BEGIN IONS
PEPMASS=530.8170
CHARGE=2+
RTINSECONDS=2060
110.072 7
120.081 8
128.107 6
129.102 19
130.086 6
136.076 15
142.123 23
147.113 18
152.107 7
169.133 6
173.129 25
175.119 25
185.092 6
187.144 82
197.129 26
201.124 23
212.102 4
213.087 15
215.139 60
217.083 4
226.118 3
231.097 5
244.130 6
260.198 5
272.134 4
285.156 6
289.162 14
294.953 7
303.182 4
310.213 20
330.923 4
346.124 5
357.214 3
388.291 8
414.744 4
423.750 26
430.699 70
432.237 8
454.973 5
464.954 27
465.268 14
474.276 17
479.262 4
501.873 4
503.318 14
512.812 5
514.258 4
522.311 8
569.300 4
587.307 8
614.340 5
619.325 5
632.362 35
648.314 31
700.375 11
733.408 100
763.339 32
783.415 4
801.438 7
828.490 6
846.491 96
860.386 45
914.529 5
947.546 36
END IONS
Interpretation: LTLTEDKLK
How sure: 99%
Monoisotopic mass: 1059.6176 Da | Error: +1.8 ppm | Intensity explained: 59% | Cleavages seen: 8 of 8
Labelled peaks: [(733.408, "y6"), (846.491, "y7"), (187.144, "a2"), (215.139, "b2"), (947.546, "y8"), (632.362, "y5"), (197.129, "b2-H2O"), (423.750, "y7++"), (310.213, "b3-H2O"), (129.102, "y1-H2O"), (147.113, "y1"), (474.276, "y8++"), (213.087, "int(TE-H2O)"), (465.268, "y8-H2O++"), (503.318, "y4"), (388.291, "y3"), (522.311, "precursor-NH3++"), (801.438, "b7"), (130.086, "y1-NH3"), (828.490, "y7-H2O"), (244.130, "int(DK)"), (914.529, "b8"), (614.340, "y5-H2O"), (346.124, "int(TED)"), (231.097, "int(TE)"), (260.198, "y2"), (783.415, "b7-H2O"), (414.744, "y7-H2O++"), (357.214, "int(DKL)")]

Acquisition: Sample organism: Homo sapiens. Digested with trypsin. Tandem mass spectra were obtained by HCD.